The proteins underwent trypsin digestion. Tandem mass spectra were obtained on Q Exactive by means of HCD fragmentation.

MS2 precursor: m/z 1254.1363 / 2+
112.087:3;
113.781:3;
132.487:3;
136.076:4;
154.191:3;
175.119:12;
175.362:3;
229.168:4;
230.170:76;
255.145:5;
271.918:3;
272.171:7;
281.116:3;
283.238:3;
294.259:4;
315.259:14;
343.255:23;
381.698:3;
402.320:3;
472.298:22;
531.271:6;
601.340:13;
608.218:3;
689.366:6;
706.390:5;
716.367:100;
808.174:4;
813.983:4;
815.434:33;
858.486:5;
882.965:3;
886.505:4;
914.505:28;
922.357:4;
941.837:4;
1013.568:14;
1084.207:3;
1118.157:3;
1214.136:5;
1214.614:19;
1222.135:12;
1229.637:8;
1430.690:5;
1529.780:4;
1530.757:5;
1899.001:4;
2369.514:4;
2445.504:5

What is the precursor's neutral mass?
The neutral mass is 2506.258 Da, from (m/z − 1.00728) × 2.

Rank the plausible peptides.
* (tmt)-IEEDVVVTDSGM(ox)ELLTC(cam)VPR | 0.99

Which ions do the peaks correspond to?
112.087: immonium R-NH3, 175.119: y1, 230.170: intact tag, 255.145: y2-NH3, 272.171: y2, 315.259: a1, 343.255: b1, 472.298: b2, 531.271: y4, 601.340: b3, 716.367: b4, 815.434: b5, 858.486: y7, 886.505: a6, 914.505: b6, 1013.568: b7, 1214.614: y11-CH4SO, 1222.135: parent-CH4SO++, 1229.637: b9, 1430.690: y13-CH4SO

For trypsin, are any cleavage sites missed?
No missed sites.

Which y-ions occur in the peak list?
y1, y2, y4 and y7.

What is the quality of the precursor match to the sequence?
Theoretical m/z = 1254.1322, thus error = +3.3 ppm.